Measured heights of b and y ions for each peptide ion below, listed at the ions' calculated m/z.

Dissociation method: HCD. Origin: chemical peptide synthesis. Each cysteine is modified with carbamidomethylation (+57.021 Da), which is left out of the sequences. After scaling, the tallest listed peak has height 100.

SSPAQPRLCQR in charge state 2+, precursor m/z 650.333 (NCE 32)
1125.547 / 41 b10, 829.446 / 24 y6, 724.374 / 11 b7, 606.817 / 6 y10++
576.292 / 25 y4, 563.301 / 100 y9++, 479.256 / 11 y7++, 471.220 / 17 b5
463.208 / 13 y3, 415.227 / 38 y6++, 343.161 / 25 b4, 303.178 / 15 y2
272.124 / 14 b3, 175.119 / 85 y1, 175.071 / 23 b2

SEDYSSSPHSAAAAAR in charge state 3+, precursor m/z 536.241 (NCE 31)
1112.544 / 8 y12, 1025.512 / 11 y11, 938.480 / 13 y10, 851.448 / 71 y9
760.342 / 4 y15++, 754.395 / 22 y8, 695.821 / 100 y14++, 638.307 / 53 y13++
617.337 / 52 y7, 556.776 / 87 y12++, 530.305 / 22 y6, 513.260 / 26 y11++
495.172 / 2 b4, 469.744 / 19 y10++, 459.267 / 14 y5, 426.228 / 73 y9++
388.230 / 7 y4, 377.701 / 29 y8++, 332.109 / 48 b3, 317.193 / 5 y3
246.156 / 3 y2, 217.082 / 68 b2, 175.119 / 7 y1

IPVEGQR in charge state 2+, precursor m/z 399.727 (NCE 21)
685.363 / 19 y6, 624.335 / 1 b6, 588.310 / 15 y5, 489.242 / 10 y4
439.255 / 1 b4, 360.199 / 3 y3, 343.185 / 100 y6++, 310.213 / 1 b3
303.178 / 1 y2, 294.659 / 1 y5++, 211.144 / 5 b2, 175.119 / 1 y1

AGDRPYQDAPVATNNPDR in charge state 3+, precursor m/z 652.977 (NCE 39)
1170.554 / 1 b11, 983.490 / 44 y9, 974.433 / 39 b9, 903.396 / 100 b8
886.438 / 29 y8, 788.369 / 32 b7, 787.369 / 71 y7, 716.332 / 31 y6
660.310 / 24 b6, 615.284 / 16 y5, 536.246 / 3 b10++, 501.242 / 13 y4
497.247 / 2 b5, 492.249 / 3 y9++, 487.720 / 5 b9++, 452.201 / 15 b8++
400.194 / 17 b4, 394.688 / 6 b7++, 387.199 / 22 y3, 330.659 / 1 b6++
290.146 / 2 y2, 249.127 / 2 b5++, 244.093 / 7 b3, 175.119 / 38 y1
129.066 / 5 b2

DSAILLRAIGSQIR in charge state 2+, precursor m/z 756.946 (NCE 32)
1338.774 / 1 b13, 1225.690 / 3 b12, 1097.631 / 2 b11, 1010.599 / 1 b10
953.578 / 4 b9, 900.537 / 1 y8, 840.494 / 2 b8, 769.457 / 5 b7
744.436 / 13 y7, 699.433 / 100 y13++, 673.399 / 5 y6, 669.891 / 1 b13++
655.917 / 2 y12++, 620.398 / 1 y11++, 613.356 / 2 b6, 613.349 / 2 b12++
563.856 / 2 y10++, 560.315 / 9 y5, 507.314 / 2 y9++, 503.294 / 2 y4
500.271 / 6 b5, 450.772 / 1 y8++, 416.262 / 2 y3, 387.187 / 14 b4
288.203 / 2 y2, 274.103 / 10 b3, 203.066 / 2 b2, 175.119 / 22 y1

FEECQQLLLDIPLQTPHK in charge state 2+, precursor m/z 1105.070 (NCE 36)
1387.831 / 6 y12, 1274.747 / 17 y11, 1161.663 / 24 y10, 1048.579 / 20 y9
935.393 / 8 b7, 933.552 / 22 y8, 822.309 / 6 b6, 820.468 / 87 y7
723.415 / 8 y6, 694.250 / 9 b5, 610.331 / 11 y5, 566.192 / 11 b4
482.272 / 19 y4, 406.161 / 22 b3, 381.224 / 100 y3, 284.172 / 32 y2
277.118 / 40 b2